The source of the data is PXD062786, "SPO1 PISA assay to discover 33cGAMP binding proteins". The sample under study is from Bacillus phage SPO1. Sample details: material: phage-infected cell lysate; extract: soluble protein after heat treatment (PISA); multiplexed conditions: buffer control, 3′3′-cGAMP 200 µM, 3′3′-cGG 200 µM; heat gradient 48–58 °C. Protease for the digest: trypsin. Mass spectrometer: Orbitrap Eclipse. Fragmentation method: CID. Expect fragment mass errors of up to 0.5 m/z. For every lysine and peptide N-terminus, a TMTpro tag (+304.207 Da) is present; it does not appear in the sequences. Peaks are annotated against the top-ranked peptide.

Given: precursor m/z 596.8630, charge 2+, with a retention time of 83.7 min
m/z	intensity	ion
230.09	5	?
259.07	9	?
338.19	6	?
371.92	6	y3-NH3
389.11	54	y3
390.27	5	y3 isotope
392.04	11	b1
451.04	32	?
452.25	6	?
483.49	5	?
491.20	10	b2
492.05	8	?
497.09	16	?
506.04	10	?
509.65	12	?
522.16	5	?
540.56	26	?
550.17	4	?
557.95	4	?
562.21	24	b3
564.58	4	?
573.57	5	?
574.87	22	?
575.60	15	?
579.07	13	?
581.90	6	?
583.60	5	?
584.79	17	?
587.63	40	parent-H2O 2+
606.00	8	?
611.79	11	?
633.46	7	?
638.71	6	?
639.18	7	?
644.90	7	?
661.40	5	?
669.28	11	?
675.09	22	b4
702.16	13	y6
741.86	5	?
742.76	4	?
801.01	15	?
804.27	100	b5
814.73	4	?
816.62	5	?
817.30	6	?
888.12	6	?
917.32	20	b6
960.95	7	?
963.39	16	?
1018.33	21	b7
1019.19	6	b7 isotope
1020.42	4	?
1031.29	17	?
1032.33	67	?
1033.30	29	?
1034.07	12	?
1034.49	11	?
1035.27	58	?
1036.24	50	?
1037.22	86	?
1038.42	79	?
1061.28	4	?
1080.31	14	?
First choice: SVAIEITR, almost certain, 99%
Elemental formula: C46[13C]7H94N12[15N]2O16
Monoisotopic mass: 1191.7148 Da
Precursor error: -2.8 ppm
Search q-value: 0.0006